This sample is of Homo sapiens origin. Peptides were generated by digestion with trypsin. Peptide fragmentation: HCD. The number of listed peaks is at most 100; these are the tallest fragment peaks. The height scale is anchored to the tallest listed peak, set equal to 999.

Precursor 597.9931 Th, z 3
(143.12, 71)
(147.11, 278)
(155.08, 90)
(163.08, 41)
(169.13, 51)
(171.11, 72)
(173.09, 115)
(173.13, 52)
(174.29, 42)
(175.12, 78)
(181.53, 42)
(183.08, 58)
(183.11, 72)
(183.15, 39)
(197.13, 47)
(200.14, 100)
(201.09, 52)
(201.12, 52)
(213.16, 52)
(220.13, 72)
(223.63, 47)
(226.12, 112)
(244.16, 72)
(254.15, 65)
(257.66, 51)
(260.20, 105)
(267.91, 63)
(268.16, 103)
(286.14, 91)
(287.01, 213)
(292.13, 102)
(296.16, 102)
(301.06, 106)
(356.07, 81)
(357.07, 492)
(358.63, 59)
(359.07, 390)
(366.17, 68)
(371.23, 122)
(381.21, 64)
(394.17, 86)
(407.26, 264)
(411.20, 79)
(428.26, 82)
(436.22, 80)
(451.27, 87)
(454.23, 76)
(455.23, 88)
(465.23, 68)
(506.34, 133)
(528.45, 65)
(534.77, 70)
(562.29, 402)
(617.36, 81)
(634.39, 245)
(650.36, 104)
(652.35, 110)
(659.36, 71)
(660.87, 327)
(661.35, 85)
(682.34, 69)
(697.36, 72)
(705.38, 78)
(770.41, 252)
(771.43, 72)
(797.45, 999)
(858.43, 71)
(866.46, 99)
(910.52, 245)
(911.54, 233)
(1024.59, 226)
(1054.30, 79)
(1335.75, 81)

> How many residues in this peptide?
Its length is 17 residues.

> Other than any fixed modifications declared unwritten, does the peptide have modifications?
No modification to report.

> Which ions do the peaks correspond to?
147.11 → y1
260.20 → y2
407.26 → y3
506.34 → y4
634.39 → y5
797.45 → y6
910.52 → y7
1024.59 → y8
660.87 → y12^2
201.09 → b2
697.36 → b8
617.36 → y5-NH3
652.35 → y12-NH3^2
183.08 → b2-H2O
296.16 → b3-H2O
454.23 → b5-H2O
173.09 → a2
226.12 → internal PGA
411.20 → internal PGAAN

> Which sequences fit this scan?
EALGTPGAANLYQVFIK, firm, 99%

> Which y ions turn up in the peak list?
y1, y2, y3, y4, y5, y6, y7, y8 and y12.